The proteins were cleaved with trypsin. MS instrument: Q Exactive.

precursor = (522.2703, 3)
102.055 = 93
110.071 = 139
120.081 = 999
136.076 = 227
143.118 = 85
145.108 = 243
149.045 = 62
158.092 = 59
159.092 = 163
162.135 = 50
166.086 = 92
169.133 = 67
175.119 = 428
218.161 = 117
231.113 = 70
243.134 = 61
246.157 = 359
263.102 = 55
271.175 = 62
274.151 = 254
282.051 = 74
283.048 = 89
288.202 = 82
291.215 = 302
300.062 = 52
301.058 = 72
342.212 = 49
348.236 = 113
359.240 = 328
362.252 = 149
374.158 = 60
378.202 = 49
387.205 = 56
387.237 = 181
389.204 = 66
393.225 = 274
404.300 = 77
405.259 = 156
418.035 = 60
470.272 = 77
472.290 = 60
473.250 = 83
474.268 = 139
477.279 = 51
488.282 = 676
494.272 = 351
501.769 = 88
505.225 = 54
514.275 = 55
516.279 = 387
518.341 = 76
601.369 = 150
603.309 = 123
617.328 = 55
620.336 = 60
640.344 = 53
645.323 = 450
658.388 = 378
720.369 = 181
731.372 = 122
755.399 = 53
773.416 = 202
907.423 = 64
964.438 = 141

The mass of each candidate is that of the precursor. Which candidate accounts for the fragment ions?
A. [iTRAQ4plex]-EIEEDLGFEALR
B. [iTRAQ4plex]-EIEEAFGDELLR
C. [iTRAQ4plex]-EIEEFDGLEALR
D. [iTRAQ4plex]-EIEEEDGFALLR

Choice C, [iTRAQ4plex]-EIEEFDGLEALR. Number of matched b and y ions: 8 for A, 6 for B, 13 for C and 6 for D.

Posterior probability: 0.99
Peak identities: imm. E (102.055), imm. F (120.081), whole tag (145.108), y1-NH3 (158.092), y1 (175.119), int(IE) (243.134), a1 (246.157), int(FD) (263.102), y2-NH3 (271.175), b1 (274.151), y2 (288.202), y3-NH3 (342.212), y3 (359.240), y7-H2O++ (378.202), b2 (387.237), y4-H2O (470.272), y4 (488.282), b3 (516.279), y5 (601.369), a4 (617.328), b4 (645.323), y6 (658.388), y7-H2O (755.399), y7 (773.416), b6 (907.423), b7 (964.438)